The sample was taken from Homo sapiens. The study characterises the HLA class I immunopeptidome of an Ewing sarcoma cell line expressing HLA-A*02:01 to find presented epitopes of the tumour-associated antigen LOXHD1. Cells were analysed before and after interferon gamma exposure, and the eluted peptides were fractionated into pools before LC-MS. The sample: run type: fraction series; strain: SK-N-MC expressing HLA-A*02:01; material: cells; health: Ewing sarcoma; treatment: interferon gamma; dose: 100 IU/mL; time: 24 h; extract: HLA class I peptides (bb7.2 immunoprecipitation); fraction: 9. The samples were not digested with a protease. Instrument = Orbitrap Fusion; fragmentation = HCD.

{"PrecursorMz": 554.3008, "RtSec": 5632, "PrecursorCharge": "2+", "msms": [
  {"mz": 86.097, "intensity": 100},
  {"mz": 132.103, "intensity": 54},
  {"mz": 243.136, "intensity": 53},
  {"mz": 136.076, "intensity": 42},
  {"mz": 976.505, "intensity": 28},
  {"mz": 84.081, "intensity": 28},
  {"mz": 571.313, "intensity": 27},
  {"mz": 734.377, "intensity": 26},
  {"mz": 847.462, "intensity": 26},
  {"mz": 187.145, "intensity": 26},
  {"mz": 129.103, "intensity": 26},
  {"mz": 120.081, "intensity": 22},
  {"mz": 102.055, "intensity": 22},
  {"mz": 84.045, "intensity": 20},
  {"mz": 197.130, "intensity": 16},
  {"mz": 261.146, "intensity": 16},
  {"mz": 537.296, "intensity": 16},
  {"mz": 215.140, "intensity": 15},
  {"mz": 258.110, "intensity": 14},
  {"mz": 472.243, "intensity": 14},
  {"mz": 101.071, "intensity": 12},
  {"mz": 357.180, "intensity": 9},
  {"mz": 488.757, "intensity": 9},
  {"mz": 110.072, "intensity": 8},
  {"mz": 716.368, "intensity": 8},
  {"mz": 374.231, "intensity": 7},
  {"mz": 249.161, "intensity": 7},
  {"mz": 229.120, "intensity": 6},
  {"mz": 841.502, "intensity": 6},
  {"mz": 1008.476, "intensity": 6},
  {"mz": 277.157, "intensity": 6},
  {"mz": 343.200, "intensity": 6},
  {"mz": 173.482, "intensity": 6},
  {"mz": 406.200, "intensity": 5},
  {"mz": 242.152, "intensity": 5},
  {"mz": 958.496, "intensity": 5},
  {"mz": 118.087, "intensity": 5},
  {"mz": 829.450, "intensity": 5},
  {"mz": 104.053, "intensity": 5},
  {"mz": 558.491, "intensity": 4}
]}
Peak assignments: [(86.097, "imm(L/I)"), (132.103, "y1"), (243.136, "y2-H2O"), (136.076, "imm(Y)"), (976.505, "b8"), (571.313, "b5"), (734.377, "b6"), (847.462, "b7"), (187.145, "a2"), (102.055, "imm(E)"), (84.045, "imm(E-H2O)"), (197.130, "b2-H2O"), (261.146, "y2"), (537.296, "y4"), (215.140, "b2"), (258.110, "QE internal"), (472.243, "b4"), (101.071, "imm(Q)"), (357.180, "QEV internal"), (716.368, "b6-H2O"), (374.231, "y3"), (249.161, "YI-CO internal"), (229.120, "EV internal"), (277.157, "YI internal"), (343.200, "b3"), (406.200, "YIE internal"), (242.152, "LQ internal"), (958.496, "b8-H2O"), (829.450, "b7-H2O")]
Hits:
1. TLQEVYIEL (almost certain, 99%)
Mods: none | Molecular formula: C51H82N10O17 | Calculated monoisotopic mass: 1106.5859 Da | Matched intensity: 83% | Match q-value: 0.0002 | Measured neutral mass: 1106.587 Da | Residues the ladder does not order: T1-L2